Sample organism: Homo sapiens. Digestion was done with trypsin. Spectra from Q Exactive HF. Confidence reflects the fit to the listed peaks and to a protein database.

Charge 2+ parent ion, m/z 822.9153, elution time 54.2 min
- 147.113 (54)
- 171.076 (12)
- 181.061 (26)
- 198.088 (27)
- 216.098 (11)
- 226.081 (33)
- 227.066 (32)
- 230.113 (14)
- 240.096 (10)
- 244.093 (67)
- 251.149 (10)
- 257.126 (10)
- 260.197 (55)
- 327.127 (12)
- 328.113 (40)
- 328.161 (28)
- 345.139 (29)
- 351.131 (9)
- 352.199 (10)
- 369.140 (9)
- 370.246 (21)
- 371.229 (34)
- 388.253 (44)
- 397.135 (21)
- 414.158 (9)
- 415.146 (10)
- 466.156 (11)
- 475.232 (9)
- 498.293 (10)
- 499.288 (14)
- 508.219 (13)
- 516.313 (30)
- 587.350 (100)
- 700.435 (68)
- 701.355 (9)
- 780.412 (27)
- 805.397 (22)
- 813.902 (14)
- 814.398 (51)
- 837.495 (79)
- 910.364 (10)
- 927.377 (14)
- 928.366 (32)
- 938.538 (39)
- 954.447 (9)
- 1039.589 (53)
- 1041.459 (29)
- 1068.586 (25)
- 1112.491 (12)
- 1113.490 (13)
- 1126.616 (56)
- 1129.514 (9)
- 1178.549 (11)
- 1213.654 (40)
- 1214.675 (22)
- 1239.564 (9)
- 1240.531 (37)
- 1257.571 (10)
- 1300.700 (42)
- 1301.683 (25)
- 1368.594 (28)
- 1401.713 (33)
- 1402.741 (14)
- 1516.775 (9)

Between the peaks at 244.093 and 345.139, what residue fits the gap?
It works out to 101.046, which fits threonine (T) (residue mass 101.048).

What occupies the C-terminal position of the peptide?
Lysine (K).

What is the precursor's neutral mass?
That works out to 1643.816 Da: (m/z − 1.00728) × 2.

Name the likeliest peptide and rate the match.
QDTSSSTTHLAQQLK
Match probability: 0.99

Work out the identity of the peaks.
147.11 -> y1, 216.10 -> a2, 226.08 -> b2-H2O, 227.07 -> b2-NH3, 244.09 -> b2, 251.15 -> internal HL, 257.13 -> internal QQ, 260.20 -> y2, 327.13 -> b3-H2O, 328.11 -> b3-NH3, 328.16 -> internal AQQ, 345.14 -> b3, 352.20 -> internal THL, 370.25 -> y3-H2O, 371.23 -> y3-NH3, 388.25 -> y3, 414.16 -> b4-H2O, 415.15 -> b4-NH3, 499.29 -> y4-NH3, 516.31 -> y4, 587.35 -> y5, 700.44 -> y6, 813.90 -> precursor-H2O(2+), 814.40 -> precursor-NH3(2+), 837.50 -> y7, 927.38 -> b9-H2O, 928.37 -> b9-NH3, 938.54 -> y8, 1039.59 -> y9, 1041.46 -> b10-NH3, 1112.49 -> b11-NH3, 1113.49 -> b11-NH3 isotope, 1126.62 -> y10, 1129.51 -> b11, 1213.65 -> y11, 1239.56 -> b12-H2O, 1240.53 -> b12-NH3, 1257.57 -> b12, 1300.70 -> y12, 1368.59 -> b13-NH3, 1516.78 -> y14

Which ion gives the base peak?
The annotation at m/z 587.350 is y5, which stands for the last 5 residues (AQQLK), charge 1+.

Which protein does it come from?
Anillin (ANLN, Q9NQW6), residues 414 to 428.